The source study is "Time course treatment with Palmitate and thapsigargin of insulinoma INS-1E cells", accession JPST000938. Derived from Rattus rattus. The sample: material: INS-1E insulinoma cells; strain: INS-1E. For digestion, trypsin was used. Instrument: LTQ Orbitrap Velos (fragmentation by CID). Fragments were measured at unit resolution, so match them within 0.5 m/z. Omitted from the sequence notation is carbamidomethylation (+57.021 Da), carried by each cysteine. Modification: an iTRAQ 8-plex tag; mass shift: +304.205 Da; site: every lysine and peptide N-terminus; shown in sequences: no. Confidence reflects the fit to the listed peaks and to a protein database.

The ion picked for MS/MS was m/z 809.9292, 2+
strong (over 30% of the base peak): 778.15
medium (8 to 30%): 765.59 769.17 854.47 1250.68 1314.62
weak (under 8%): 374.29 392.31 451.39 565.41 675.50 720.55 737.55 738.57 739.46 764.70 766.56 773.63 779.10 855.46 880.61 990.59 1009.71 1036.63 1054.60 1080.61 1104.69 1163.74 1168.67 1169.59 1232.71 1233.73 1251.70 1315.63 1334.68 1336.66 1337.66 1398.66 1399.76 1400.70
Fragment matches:
451.39  y1
565.41  y2
765.59  y4
880.61  y5
1080.61  y7
392.31  b1
739.46  b4
854.47  b5
1054.60  b7
1168.67  b8
374.29  y4-H2O++
1036.63  b7-H2O
766.56  y4 isotope
855.46  b5 isotope
1169.59  b8 isotope
Best hit: SM[+15.9949]AEDTVNK
Reliability: very strong, 99%
PTMs: oxidation on M2
Theoretical neutral mass: 1617.8493 Da
Intensity explained: 23%
Precursor neutral mass: 1617.844 Da